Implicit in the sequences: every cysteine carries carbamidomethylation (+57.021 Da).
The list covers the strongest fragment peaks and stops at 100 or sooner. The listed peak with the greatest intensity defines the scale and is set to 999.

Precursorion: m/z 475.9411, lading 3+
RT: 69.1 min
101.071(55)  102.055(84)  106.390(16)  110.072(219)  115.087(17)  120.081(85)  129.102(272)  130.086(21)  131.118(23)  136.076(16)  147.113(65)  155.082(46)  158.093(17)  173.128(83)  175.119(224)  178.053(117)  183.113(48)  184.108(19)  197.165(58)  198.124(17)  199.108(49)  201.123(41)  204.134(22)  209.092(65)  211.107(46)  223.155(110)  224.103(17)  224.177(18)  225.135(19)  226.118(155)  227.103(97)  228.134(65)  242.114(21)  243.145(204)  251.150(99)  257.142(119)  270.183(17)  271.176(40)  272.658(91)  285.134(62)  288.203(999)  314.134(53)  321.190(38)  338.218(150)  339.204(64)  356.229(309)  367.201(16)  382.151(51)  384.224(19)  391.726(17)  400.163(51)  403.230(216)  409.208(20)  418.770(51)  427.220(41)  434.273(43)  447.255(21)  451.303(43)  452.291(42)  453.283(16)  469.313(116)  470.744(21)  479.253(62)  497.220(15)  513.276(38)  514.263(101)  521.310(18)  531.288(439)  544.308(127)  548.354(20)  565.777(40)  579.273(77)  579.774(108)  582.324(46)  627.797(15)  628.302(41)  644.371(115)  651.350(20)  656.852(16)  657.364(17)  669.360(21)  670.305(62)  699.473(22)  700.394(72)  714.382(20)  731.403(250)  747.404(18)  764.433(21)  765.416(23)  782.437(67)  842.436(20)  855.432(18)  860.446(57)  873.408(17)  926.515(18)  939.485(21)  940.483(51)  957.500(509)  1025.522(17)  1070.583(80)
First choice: INKLPESLQDIR - 99%
Modifications: none
Elemental formula: C62H108N18O20
Matched intensity: 66%
Neutral mass: 1424.801 Da
Identified fragments: immonium Q = 101.071, immonium E = 102.055, y1-NH3 = 158.093, int. SL-CO = 173.128, y1 = 175.119, int. SL-H2O = 183.113, int. PE-CO = 199.108, int. SL = 201.123, int. PE-H2O = 209.092, b2-NH3 = 211.107, int. PE = 227.103, b2 = 228.134, int. NK = 243.145, y4-H2O^2 = 257.142, y2-NH3 = 271.176, y2 = 288.203, int. PES = 314.134, b3-H2O = 338.218, b3-NH3 = 339.204, b3 = 356.229, b7^2 = 391.726, y3 = 403.230, int. LPES = 427.220, b4-H2O = 451.303, b4-NH3 = 452.291, int. NKLP = 453.283, b4 = 469.313, y8-NH3^2 = 470.744, y8^2 = 479.253, y4-H2O = 513.276, y4-NH3 = 514.263, y4 = 531.288, b5-H2O = 548.354, y5 = 644.371, int. PESLQD = 670.305, y6-NH3 = 714.382, y6 = 731.403, b7-H2O = 764.433, b7-NH3 = 765.416, b7 = 782.437, y7-H2O = 842.436, y7 = 860.446, y8-H2O = 939.485, y8 = 957.500, y9 = 1070.583

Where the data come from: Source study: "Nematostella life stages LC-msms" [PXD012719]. The biological source of the sample is Nematostella vectensis. Digestion enzyme: trypsin. Instrument = Q Exactive; fragmentation = HCD.